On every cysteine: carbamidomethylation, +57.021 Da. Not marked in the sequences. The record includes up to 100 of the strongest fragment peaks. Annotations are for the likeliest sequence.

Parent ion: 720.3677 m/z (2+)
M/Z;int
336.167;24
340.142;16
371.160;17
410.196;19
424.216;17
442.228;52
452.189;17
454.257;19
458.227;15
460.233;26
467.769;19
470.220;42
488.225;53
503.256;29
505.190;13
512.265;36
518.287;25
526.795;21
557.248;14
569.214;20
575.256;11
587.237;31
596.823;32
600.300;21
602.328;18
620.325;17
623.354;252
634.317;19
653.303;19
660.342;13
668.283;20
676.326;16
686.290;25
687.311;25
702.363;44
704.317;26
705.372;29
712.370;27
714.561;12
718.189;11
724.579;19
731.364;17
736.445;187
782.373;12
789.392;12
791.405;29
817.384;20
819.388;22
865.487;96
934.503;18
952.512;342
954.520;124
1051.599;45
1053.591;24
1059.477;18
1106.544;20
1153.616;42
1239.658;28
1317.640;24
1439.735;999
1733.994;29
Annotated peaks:
| m/z | ion |
|---|---|
| 623.354 | y5 |
| 736.445 | y6 |
| 865.487 | y7 |
| 952.512 | y8 |
| 1051.599 | y9 |
| 1239.658 | y11 |
| 620.325 | y11++ |
| 488.225 | b5 |
| 575.256 | b6 |
| 704.317 | b7 |
| 817.384 | b8 |
| 934.503 | y8-H2O |
| 371.160 | b4-H2O |
| 470.220 | b5-H2O |
| 557.248 | b6-H2O |
| 686.290 | b7-H2O |
| 460.233 | a5 |
| 789.392 | a8 |
| 1439.735 | precursor |
Possible sequences: {"AESTVSELPTHIR": "very strong, 99%"}
Precursor mass error: -14.4 ppm; Share of listed intensity explained: 68%; Bonds covered: 6 of 12; Protein match: PXA domain-containing protein (PDIGIT_LOCUS8484, A0A9W4XKX5); Protein positions: 761-773; Protein's organism: Periconia digitata; Neutral mass: 1438.721 Da

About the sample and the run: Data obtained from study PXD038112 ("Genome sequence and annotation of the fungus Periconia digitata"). Sample organism: Periconia digitata. Proteomic data were generated to support genome annotation of the fungus Periconia digitata, grown in several liquid media. Mycelium proteins were extracted sequentially with different buffers and analysed by LC-MS/MS. Experimental condition: strain: Y3 (CNCM I-4278); material: mycelium. For digestion, trypsin was used. Data were collected on timsTOF Pro.